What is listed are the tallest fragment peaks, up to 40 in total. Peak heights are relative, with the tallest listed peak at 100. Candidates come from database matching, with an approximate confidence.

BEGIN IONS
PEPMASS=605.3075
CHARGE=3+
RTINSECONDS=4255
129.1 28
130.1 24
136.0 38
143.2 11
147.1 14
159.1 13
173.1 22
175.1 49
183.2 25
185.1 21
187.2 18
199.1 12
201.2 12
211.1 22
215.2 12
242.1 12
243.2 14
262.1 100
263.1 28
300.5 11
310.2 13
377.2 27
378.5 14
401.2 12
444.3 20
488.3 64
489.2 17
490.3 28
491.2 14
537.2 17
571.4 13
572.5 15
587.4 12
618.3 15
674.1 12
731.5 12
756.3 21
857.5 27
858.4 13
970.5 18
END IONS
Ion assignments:
| m/z | ion |
|---|---|
| 175.1 | y1 +R |
| 756.3 | y6 |
| 857.5 | y7 +T |
| 970.5 | y8 +L |
| 674.1 | y11++ +VNY |
| 129.1 | b2 +AG |
| 136.0 | imm Y |
| 858.4 | y7 13C |
Rank 1: AGEPLVNYLTSDELHR
Conf.: 90%
Modifications: none | Calculated monoisotopic mass: 1812.9006 Da | Intensity explained: 24% | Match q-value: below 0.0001 | Protein: S-adenosyl-L-methionine-dependent methyltransferase (MSMEG_3424, A0QXU0) | Protein's organism: Mycolicibacterium smegmatis | Order not shown by the fragments: A1-G2, E3-L5, V6-Y8, S11-H15

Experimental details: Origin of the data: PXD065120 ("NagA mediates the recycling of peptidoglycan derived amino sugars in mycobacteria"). Material from Mycolicibacterium smegmatis was analysed. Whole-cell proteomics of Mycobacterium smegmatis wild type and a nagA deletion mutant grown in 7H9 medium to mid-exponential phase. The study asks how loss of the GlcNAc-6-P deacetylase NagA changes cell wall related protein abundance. Conditions of this sample: material: whole cells; medium: Middlebrook 7H9; time: mid-exponential phase (OD600 0.8); genotype: nagA deletion mutant. Proteins were digested with trypsin. The spectra were recorded on Orbitrap Fusion. Fragments were measured at unit resolution, so match them within 0.5 m/z.